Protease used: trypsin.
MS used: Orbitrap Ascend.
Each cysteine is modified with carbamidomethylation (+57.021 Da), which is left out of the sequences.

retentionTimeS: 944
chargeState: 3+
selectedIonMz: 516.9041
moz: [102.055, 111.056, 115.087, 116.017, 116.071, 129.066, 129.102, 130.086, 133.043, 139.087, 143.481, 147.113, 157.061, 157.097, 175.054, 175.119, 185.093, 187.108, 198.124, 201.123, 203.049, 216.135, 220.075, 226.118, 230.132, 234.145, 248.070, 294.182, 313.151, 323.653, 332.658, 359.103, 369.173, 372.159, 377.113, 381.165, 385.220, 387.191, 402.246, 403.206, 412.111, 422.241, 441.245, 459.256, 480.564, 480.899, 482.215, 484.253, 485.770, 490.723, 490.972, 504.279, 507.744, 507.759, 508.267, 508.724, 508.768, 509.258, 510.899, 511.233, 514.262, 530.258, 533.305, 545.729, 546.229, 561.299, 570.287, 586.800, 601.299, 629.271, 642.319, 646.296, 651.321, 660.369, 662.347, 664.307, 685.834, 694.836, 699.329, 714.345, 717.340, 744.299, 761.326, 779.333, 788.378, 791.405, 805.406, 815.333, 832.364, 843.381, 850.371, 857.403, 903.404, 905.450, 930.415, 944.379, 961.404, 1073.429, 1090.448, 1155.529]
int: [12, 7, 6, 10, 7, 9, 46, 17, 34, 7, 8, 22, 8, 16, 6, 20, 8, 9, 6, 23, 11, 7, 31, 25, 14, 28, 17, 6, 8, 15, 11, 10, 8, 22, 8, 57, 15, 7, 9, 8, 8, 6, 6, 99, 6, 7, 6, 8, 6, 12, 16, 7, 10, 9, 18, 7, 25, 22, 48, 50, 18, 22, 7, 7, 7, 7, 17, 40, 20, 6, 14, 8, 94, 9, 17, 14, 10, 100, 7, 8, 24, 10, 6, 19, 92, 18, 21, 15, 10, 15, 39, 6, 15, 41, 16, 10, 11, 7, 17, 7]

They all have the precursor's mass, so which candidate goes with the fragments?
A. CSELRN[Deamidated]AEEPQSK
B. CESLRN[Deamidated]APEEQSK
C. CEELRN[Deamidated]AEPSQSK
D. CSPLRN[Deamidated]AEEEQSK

A, i.e. CSELRN[Deamidated]AEEPQSK. Totals of matched b and y ions: 21 for A, 14 for B, 4 for C and 5 for D.

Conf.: confident, 99%
Assignments: 694.836 y_12(2+); 459.256 y_4; 651.321 y_11(2+); 788.378 y_7; 381.165 b_6(2+); 511.233 prec-17(3+); 510.899 prec-18(3+); 129.102 y_1-18; 586.800 y_10(2+); 133.043 a_1; 220.075 a_2; 234.145 y_2; 226.118 int(PQ); 717.340 y_6; 372.159 b_6-18(2+); 147.113 y_1; 530.258 y_9(2+); 514.262 int(ELRN[Deamidated]); 570.287 y_5-18; 130.086 y_1-17; 1090.448 b_9; 248.070 b_2; 385.220 int(LRN[Deamidated]); 903.404 y_8; 815.333 b_7-17; 323.653 b_5(2+); 230.132 y_4(2+); 642.319 y_11-18(2+); 102.055 imm. E; 961.404 b_8; 832.364 b_7; 359.103 b_3-18; 744.299 b_6-17; 685.834 y_12-18(2+); 944.379 b_8-17; 313.151 int(PQS); 377.113 b_3; 646.296 b_5; 546.229 b_9(2+) iso1; 699.329 y_6-18; 216.135 y_2-18; 545.729 b_9(2+); 1073.429 b_9-17; 761.326 b_6; 198.124 int(PQ-28); 629.271 b_5-17; 441.245 y_4-18